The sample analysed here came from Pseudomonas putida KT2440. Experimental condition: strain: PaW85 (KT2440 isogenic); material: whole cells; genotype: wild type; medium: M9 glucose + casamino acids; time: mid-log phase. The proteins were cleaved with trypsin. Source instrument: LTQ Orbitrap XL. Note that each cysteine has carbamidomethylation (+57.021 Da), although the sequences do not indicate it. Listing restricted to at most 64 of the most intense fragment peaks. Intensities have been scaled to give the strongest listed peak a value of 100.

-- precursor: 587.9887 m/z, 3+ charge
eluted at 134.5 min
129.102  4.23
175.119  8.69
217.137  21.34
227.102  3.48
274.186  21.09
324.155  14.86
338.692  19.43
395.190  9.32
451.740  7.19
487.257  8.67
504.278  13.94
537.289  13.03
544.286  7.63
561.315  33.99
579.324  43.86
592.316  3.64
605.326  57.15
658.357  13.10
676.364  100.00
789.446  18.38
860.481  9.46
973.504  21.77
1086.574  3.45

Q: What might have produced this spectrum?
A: QHISLPPEALATTEVR
Chance of being right: 99%
Alternatives: none close

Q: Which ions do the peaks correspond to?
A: 175.119 -> y1 | 227.102 -> internal PE | 274.186 -> y2 | 324.155 -> internal PPE | 338.692 -> b6^2 | 395.190 -> internal PPEA | 451.740 -> b8^2 | 487.257 -> b9^2 | 504.278 -> y4 | 561.315 -> b5-H2O | 579.324 -> b5 | 592.316 -> y11^2 | 605.326 -> y5 | 658.357 -> b6-H2O | 676.364 -> y6 | 789.446 -> y7 | 860.481 -> y8 | 973.504 -> b9

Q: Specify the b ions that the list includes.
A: b5, b6, b8 and b9.

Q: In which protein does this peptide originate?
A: Agglutination protein (tolC, Q88EE6), residues 428 to 443.

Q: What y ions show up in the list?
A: y1, y2, y4, y5, y6, y7, y8 and y11.

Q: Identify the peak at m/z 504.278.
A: m/z 504.278: y4, the last 4 residues (TEVR), charge 1+.